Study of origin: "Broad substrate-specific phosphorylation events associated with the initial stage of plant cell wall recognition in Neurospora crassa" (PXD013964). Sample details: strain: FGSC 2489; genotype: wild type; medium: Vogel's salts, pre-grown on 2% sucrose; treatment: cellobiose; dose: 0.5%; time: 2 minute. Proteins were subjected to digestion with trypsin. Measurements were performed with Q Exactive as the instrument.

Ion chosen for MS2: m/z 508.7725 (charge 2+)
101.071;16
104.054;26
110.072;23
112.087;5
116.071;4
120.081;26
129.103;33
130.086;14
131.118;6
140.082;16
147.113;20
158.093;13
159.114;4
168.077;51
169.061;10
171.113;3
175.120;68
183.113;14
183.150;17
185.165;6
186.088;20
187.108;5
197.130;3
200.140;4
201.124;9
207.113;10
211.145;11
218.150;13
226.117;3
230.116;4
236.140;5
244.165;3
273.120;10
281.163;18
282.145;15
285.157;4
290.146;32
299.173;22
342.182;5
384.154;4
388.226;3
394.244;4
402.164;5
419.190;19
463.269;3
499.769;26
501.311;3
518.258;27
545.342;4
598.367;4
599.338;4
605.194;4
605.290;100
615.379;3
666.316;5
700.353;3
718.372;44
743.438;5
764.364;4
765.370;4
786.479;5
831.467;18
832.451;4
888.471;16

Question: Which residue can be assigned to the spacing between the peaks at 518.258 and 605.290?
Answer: For a gap of 87.032, the match is serine (S), with residue mass 87.032.

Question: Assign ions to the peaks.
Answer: 175.12 is y1 | 290.15 is y2 | 419.19 is y3 | 518.26 is y4 | 605.29 is y5 | 718.37 is y6 | 831.47 is y7 | 888.47 is y8 | 186.09 is b2 | 299.17 is b3 | 598.37 is b6 | 273.12 is y2-NH3 | 402.16 is y3-NH3 | 168.08 is b2-H2O | 169.06 is b2-NH3 | 281.16 is b3-H2O | 282.15 is b3-NH3 | 394.24 is b4-H2O | 101.07 is a1 | 158.09 is a2 | 499.77 is prec-H2O++ | 159.11 is internal-SV-CO | 171.11 is internal-GL | 183.11 is internal-LS-H2O | 187.11 is internal-SV | 201.12 is internal-LS | 112.09 is imm R-NH3

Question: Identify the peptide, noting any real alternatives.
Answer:
  QGLLSVEDR	very strong, 99%

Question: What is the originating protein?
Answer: Aminopeptidase (NCU09228, Q7S394), residues 659 to 667.

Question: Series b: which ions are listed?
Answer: b2, b3 and b6.

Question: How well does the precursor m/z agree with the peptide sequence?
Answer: The m/z calculates to 508.7722, so the error is +0.6 ppm.

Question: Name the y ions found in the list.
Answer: y1, y2, y3, y4, y5, y6, y7 and y8.